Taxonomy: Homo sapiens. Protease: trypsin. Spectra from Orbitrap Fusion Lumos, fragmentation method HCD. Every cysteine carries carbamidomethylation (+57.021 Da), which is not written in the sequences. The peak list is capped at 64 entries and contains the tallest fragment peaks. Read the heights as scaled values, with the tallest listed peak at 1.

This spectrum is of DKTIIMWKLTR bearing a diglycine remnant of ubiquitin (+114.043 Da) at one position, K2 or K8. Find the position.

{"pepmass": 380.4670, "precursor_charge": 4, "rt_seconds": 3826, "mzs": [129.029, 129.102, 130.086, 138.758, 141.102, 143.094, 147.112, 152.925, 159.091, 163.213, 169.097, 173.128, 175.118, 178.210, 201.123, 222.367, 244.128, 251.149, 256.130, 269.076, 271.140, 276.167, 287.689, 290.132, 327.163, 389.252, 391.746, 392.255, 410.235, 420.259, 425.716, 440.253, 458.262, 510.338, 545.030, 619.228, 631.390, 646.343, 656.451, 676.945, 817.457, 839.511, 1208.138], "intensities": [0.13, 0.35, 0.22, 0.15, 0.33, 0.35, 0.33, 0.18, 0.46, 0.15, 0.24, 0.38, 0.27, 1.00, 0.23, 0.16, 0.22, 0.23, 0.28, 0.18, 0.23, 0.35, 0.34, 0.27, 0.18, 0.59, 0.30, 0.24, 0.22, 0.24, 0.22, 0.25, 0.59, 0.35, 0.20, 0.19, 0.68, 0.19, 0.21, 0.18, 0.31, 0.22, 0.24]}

The ion evidence from b(2) at 244.128, b(4) at 458.262 and y(4) at 631.390 matches a modified K8 and not a modification on K2. The peptide is DKTIIMWK[GG]LTR, with the modification on K8.

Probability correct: 99%
Identified fragments: 175.118: y(1); 276.167: y(2); 389.252: y(3); 631.390: y(4); 244.128: b(2); 458.262: b(4); 440.253: b(4)-H2O; 159.091: immonium W